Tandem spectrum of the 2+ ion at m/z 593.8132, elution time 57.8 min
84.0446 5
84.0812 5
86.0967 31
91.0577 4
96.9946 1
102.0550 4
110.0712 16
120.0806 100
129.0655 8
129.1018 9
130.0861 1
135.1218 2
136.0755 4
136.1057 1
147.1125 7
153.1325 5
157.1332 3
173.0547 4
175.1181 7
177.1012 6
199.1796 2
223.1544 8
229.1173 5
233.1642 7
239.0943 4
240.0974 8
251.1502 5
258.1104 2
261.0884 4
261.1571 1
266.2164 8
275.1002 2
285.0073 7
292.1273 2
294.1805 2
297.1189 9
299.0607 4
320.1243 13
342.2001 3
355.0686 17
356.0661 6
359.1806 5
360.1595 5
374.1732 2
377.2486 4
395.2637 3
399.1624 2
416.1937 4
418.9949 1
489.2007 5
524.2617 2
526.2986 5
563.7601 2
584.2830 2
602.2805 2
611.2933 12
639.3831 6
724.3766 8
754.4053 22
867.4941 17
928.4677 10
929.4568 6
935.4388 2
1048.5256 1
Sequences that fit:
1. DGFIDLMELK(+6) (0.99)
Monoisotopic mass: 1185.6047 Da
Bond coverage: 7 of 9
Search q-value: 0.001
Observed mass: 1185.612 Da
Interpreted peaks:
84.0446 imm(E-H2O)
86.0967 imm(L/I)
102.0550 imm(E)
120.0806 imm(F)
135.1218 y1-H2O
136.1057 y1-NH3
153.1325 y1
173.0547 b2
229.1173 internal ID
233.1642 internal FI-CO
261.0884 internal ME
261.1571 internal FI
266.2164 y2
292.1273 a3
320.1243 b3
342.2001 internal IDL
360.1595 internal DLM
374.1732 internal LME
377.2486 y3-H2O
489.2007 internal DLME
526.2986 y4
639.3831 y5
754.4053 y6
867.4941 y7

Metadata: The biological source of the sample is Mus musculus. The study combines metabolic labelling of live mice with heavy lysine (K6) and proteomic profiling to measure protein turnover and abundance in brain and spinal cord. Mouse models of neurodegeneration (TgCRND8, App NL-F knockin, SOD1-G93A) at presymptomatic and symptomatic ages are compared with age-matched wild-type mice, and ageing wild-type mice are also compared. The sample was digested using trypsin. Instrument and fragmentation method: Q Exactive, HCD.